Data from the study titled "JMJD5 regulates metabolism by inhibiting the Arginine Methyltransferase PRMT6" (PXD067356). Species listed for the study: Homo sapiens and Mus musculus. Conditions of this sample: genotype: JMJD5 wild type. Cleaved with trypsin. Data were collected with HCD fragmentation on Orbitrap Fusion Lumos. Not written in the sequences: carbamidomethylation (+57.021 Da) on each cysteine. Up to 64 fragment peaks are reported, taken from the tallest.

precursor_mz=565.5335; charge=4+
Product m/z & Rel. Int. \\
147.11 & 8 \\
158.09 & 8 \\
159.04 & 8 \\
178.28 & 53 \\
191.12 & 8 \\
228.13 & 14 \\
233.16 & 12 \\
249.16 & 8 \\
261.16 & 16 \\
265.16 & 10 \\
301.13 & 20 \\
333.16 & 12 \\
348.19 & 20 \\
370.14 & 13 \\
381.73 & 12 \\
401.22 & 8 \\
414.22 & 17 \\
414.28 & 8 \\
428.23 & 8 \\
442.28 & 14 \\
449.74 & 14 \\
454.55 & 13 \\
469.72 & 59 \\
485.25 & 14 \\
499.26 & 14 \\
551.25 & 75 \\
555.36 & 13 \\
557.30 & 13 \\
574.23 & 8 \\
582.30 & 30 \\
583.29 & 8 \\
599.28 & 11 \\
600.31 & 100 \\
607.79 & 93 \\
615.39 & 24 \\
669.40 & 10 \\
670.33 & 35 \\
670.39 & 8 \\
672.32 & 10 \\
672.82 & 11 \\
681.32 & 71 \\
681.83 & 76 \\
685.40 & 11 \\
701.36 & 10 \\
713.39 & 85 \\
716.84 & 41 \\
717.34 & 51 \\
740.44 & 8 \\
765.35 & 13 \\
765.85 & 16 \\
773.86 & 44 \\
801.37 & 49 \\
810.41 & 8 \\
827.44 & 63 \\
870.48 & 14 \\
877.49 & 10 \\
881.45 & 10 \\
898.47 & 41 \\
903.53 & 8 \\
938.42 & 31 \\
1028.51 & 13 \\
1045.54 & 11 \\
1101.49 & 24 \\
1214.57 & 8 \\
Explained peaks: 147.11 -> y1 +K, 261.16 -> y2 +N, 348.19 -> y3 +S, 485.25 -> y4 +H, 670.33 -> y6 +GQ, 801.37 -> y7 +M, 938.42 -> y8 +H, 469.72 -> y8^2, 1101.49 -> y9 +Y, 551.25 -> y9^2, 1214.57 -> y10 +L, 607.79 -> y10^2, 681.32 -> y11^2 +F, 454.55 -> y11^3, 716.84 -> y12^2 +A, 773.86 -> y13^2 +N, 159.04 -> b1 +[Carbamyl]-D, 428.23 -> b3 +LR, 499.26 -> b4 +A, 600.31 -> b5 +T, 713.39 -> b6 +L, 827.44 -> b7 +N, 898.47 -> b8 +A, 449.74 -> b8^2, 1045.54 -> b9 +F, 599.28 -> y10-17^2, 672.32 -> y11-18^2, 672.82 -> y11-17^2, 765.35 -> y13-17^2, 582.30 -> b5-18, 810.41 -> b7-17, 881.45 -> b8-17, 1028.51 -> b9-17, 685.40 -> a6, 870.48 -> a8, 228.13 -> int LN, 301.13 -> int YH, 333.16 -> int NAF, 414.22 -> int LYH, 442.28 -> int LRAT, 681.83 -> y11^2 iso1, 717.34 -> y12^2 iso1, 765.85 -> y13-17^2 iso1
Leading candidate: [Carbamyl]-DLRATLNAFLYHMGQHSNK, likely